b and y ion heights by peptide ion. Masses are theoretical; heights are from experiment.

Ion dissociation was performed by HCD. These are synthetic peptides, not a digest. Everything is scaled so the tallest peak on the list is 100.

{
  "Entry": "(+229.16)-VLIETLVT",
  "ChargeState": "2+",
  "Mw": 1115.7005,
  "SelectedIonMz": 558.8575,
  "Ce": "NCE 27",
  "mz_values": [120.066,219.134,442.323,555.407,684.449,785.497,898.581,997.649],
  "intensity_values": [4,16,2,7,21,87,100,7],
  "label": ["y1","y2","b2","b3","b4","b5","b6","b7"]
}

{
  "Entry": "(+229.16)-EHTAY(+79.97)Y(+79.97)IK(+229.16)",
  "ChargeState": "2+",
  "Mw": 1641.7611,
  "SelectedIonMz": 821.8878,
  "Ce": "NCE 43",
  "mz_values": [359.213,376.276,456.197,489.360,496.272,597.319,668.357,732.389,911.386,975.419,1046.456,1147.504,1154.416],
  "intensity_values": [100,100,6,28,53,27,25,18,13,8,16,4,5],
  "label": ["b1","y1","b5++","y2","b2","b3","b4","y3","b5","y4","y5","y6","b6"]
}

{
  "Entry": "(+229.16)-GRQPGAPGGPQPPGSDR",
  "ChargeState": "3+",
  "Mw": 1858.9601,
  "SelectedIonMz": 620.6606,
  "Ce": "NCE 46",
  "mz_values": [175.119,222.150,266.130,286.179,287.192,290.146,314.656,334.706,363.216,377.178,398.735,434.199,443.293,447.261,475.772,504.283,531.252,532.760,552.809,568.278,571.351,616.839,628.305,668.404,725.426,756.363,796.463,843.431,853.416,910.438,950.537,967.459,1007.558,1064.512,1104.611,1135.549,1192.571,1232.670,1289.623,1417.682],
  "intensity_values": [100,24,13,9,7,7,12,3,20,5,23,20,33,8,24,86,77,2,12,28,7,17,96,2,17,5,19,2,16,8,7,20,21,20,2,2,3,2,10,2],
  "label": ["y1","b2++","y5++","b3++","b1","y2","y6++","b4++","b5++","y3","b6++","y4","b2","b7++","b8++","b9++","y5","y11++","b10++","y12++","b3","b11++","y6","b4","b5","y7","b6","b16++","y8","y9","b8","y10","b9","y11","b10","y12","y13","b11","y14","y15"]
}

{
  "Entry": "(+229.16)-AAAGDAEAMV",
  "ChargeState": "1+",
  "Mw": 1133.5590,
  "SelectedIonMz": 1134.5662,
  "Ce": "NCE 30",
  "mz_values": [301.207,372.244,443.282,500.303,615.330,686.367,815.410,886.447,1017.487],
  "intensity_values": [26,32,29,12,100,29,75,63,33],
  "label": ["b1","b2","b3","b4","b5","b6","b7","b8","b9"]
}

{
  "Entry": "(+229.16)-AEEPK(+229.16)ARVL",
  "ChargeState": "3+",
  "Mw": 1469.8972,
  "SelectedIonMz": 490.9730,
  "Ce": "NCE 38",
  "mz_values": [132.102,231.170,301.207,430.250,456.813,507.305,521.335,542.824,559.292,585.856],
  "intensity_values": [8,15,15,46,100,77,23,31,62,15],
  "label": ["y1","y2","b1","b2","y6++","b5++","y7++","b6++","b3","y8++"]
}

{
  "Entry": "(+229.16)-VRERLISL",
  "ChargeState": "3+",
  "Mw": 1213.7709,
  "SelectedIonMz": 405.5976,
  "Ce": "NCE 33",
  "mz_values": [132.102,219.134,243.174,307.695,329.239,365.727,385.745,442.287,443.777,485.340,498.829,542.345,601.403,730.446],
  "intensity_values": [100,92,28,14,6,3,39,33,3,17,19,17,8,8],
  "label": ["y1","y2","b2++","b3++","b1","y6++","b4++","b5++","y7++","b2","b6++","b7++","y5","y6"]
}

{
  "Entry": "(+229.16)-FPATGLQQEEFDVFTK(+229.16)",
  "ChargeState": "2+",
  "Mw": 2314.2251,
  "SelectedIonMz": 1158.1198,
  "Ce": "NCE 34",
  "mz_values": [376.276,377.239,477.323,545.328,624.392,646.376,703.398,723.460,816.482,838.487,944.540,970.004,985.556,1072.599,1114.598,1201.641,1243.641,1330.684,1371.699,1499.758,1592.779,1669.864,1691.848,1939.001],
  "intensity_values": [29,100,33,18,38,18,8,40,17,12,12,30,18,6,12,7,14,7,10,6,12,6,5,10],
  "label": ["y1","b1","y2","b3","y3","b4","b5","y4","b6","y5","b7","y15++","y6","b8","y7","b9","y8","b10","y9","y10","b12","y12","b13","y15"]
}

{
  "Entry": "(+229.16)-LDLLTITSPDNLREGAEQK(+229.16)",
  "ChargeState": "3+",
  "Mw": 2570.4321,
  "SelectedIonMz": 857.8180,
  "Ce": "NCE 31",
  "mz_values": [343.254,376.276,458.281,504.334,523.793,571.365,580.335,633.377,637.357,684.449,704.414,743.397,761.435,785.497,786.913,837.436,841.488,890.478,893.978,898.581,906.009,934.520,944.502,999.629,1001.044,1034.560,1057.586,1086.661,1098.589,1115.100,1273.706,1298.740,1485.786],
  "intensity_values": [20,11,59,17,2,22,6,6,100,28,3,14,14,19,14,35,10,13,22,13,10,3,41,11,31,14,61,12,5,39,3,33,3],
  "label": ["b1","y1","b2","y2","y7++","b3","y8++","y3","y9++","b4","y4","y11++","y5","b5","y12++","y13++","b13++","y6","y14++","b6","b14++","b15++","y15++","b7","y16++","b17++","y17++","b8","b18++","y18++","y9","b10","y11"]
}

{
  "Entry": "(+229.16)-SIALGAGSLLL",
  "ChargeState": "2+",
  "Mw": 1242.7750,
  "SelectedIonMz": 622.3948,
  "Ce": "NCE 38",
  "mz_values": [132.102,245.186,317.202,430.286,501.323,502.324,614.407,671.429,742.466,743.466,799.488,886.520,999.604],
  "intensity_values": [4,29,4,17,49,7,66,100,30,7,40,99,20],
  "label": ["y1","y2","b1","b2","b3","y5","b4","b5","b6","y8","b7","b8","b9"]
}

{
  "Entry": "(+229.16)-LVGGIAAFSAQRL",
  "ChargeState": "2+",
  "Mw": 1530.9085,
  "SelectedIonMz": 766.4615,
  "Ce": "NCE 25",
  "mz_values": [343.254,442.323,499.344,556.366,574.331,669.450,700.914,721.399,740.487,792.436,811.524,863.473,958.592,1033.579,1045.624,1090.600,1116.661,1189.669],
  "intensity_values": [100,83,18,13,15,36,69,15,30,17,27,31,17,14,12,72,10,69],
  "label": ["b1","b2","b3","b4","y5","b5","b12++","y6","b6","y7","b7","y8","b8","y10","b9","y11","b10","y12"]
}

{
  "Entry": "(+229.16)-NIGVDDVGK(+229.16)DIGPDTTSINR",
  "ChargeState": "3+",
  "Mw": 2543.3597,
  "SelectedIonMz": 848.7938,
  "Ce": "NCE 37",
  "mz_values": [175.119,289.162,344.213,402.246,457.297,489.278,514.319,590.326,613.387,678.898,691.373,728.414,736.411,773.425,792.953,801.936,806.400,821.464,843.441,851.470,869.991,903.453,908.984,927.504,942.509,960.474,966.497,978.028,999.531,1016.031,1028.552,1044.542,1072.068,1073.559,1101.084,1128.610,1185.631,1188.585,1545.843],
  "intensity_values": [37,9,77,4,33,9,23,8,13,19,77,36,100,4,23,12,2,20,81,52,1,12,22,29,8,29,5,3,3,2,3,13,3,41,7,4,11,9,2],
  "label": ["y1","y2","b1","y3","b2","y4","b3","y5","b4","b9++","y6","b5","b10++","y12++","b11++","y13++","y7","b12++","b6","y14++","b13++","y8","y15++","b14++","b7","y9","y16++","b15++","b8","y17++","b16++","y18++","b17++","y10","y19++","b18++","b19++","y11","y12"]
}

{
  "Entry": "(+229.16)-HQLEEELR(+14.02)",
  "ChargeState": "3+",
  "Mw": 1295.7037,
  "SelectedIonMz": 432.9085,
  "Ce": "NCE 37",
  "mz_values": [184.118,189.135,248.147,302.219,304.690,367.229,431.261,495.288,560.304,608.372,689.346,737.414,802.430],
  "intensity_values": [19,39,38,39,4,100,16,45,29,3,30,1,8],
  "label": ["b1++","y1","b2++","y2","b3++","b1","y3","b2","y4","b3","y5","b4","y6"]
}

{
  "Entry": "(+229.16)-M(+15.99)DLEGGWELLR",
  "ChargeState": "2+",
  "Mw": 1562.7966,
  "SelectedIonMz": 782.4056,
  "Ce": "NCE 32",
  "mz_values": [175.119,288.203,377.206,401.287,492.233,530.330,605.317,716.409,734.359,791.381,830.452,848.402,959.495,1034.481,1072.579,1163.524,1187.605,1276.608],
  "intensity_values": [100,9,11,45,25,9,9,10,17,5,60,17,24,13,82,20,39,13],
  "label": ["y1","y2","b1","y3","b2","y4","b3","y5","b4","b5","y7","b6","y8","b7","y9","b8","y10","b9"]
}

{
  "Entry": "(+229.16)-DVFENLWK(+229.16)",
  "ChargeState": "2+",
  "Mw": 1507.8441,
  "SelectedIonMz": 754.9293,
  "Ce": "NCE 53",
  "mz_values": [345.197,376.276,444.266,562.355,591.334,720.377,834.419],
  "intensity_values": [100,11,22,3,10,8,4],
  "label": ["b1","y1","b2","y2","b3","b4","b5"]
}